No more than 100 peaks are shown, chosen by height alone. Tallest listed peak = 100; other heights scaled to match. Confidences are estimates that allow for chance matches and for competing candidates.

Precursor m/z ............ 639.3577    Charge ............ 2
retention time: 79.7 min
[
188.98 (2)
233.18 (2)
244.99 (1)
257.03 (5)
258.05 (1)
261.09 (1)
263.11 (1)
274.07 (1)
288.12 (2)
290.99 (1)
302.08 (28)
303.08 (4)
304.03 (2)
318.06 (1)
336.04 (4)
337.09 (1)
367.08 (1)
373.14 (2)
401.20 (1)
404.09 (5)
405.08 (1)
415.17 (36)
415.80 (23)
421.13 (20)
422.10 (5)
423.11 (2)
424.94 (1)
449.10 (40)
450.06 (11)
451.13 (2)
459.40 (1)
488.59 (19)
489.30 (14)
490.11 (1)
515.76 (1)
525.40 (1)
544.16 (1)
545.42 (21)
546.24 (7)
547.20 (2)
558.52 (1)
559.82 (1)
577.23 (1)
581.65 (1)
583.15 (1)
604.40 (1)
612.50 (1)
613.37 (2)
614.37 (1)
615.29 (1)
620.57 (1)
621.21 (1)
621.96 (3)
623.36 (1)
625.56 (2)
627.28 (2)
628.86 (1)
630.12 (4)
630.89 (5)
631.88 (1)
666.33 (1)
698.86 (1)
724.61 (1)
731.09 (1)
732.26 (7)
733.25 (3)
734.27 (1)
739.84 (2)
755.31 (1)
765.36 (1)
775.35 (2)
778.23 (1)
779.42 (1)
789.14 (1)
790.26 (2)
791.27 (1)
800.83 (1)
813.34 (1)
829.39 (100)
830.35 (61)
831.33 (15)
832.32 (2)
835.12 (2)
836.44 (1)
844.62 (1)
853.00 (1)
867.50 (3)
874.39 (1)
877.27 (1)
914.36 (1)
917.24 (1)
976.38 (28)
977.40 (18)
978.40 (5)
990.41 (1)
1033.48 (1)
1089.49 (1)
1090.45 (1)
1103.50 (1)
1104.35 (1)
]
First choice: GMIFPPFSIIR, 0.99
Molecular formula: C62H96N14O13S
Calculated monoisotopic mass: 1276.7002 Da
Mass error: +0.5 ppm
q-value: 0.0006
Measured neutral mass: 1276.701 Da
Residues the ladder does not order: G1-M2, P6-F7, S8-R11
Marked peaks:
- y7, 829.39
- y7 isotope, 830.35
- b4, 449.10
- y7(2+), 415.17
- b3, 302.08
- y8, 976.38
- y9(2+), 545.42
- a4, 421.13
- y8(2+), 488.59
- y8 isotope, 977.40
- b4 isotope, 450.06
- y6, 732.26
- y6 isotope, 733.25
- b7, 790.26
- b7 isotope, 791.27

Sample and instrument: Protein digestion was performed with trypsin. Method used for fragmentation: CID. Fragment m/z values are accurate only to about 0.5.